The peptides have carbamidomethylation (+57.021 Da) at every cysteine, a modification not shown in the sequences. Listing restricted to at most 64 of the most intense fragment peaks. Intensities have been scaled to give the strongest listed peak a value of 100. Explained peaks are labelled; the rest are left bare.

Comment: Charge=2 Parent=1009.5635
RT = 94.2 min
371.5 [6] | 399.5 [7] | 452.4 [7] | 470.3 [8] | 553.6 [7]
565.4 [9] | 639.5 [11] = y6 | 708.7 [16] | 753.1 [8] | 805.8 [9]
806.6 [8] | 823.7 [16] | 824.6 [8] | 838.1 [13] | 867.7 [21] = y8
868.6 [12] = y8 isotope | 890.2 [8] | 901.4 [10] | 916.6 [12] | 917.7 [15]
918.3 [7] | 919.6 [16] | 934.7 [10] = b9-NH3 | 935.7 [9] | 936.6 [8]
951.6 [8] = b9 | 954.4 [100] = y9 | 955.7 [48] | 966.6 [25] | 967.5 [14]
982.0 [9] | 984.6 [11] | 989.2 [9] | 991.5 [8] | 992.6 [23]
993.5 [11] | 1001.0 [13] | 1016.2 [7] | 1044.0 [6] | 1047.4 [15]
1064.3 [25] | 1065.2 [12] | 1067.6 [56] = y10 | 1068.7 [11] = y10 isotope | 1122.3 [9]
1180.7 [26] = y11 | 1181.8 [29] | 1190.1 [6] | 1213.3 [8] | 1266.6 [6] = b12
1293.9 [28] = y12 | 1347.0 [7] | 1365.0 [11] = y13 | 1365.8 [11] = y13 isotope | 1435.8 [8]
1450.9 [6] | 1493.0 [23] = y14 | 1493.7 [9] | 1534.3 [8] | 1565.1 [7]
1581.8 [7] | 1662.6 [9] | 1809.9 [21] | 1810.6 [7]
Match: LQNGLQALLISDLSNVEGK[Label:13C(6)]
Reliability: confident
Not ruled out: none
Modifications: a heavy SILAC label on K19
Molecular formula: C81[13C]6H150N24O30
Monoisotopic mass: 2017.1151 Da
Precursor mass error: -1.3 ppm
Intensity explained: 37%
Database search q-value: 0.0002
Protein's organism: Mus musculus
Precursor neutral mass: 2017.112 Da
Order taken from the database: L1-L5, S14-K19

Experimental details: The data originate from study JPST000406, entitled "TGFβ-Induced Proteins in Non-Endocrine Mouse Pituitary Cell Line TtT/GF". The sample analysed here came from Mus musculus. Conditions of this sample: strain: TtT/GF; material: cultured cells; silac mix: vehicle (light) and SB431542 TGFβ receptor I inhibitor (heavy); fraction: fraction 4. Protein digestion was performed with trypsin. For these measurements the instrument was LTQ Orbitrap. The fragment scans are low resolution (about ±0.5 m/z).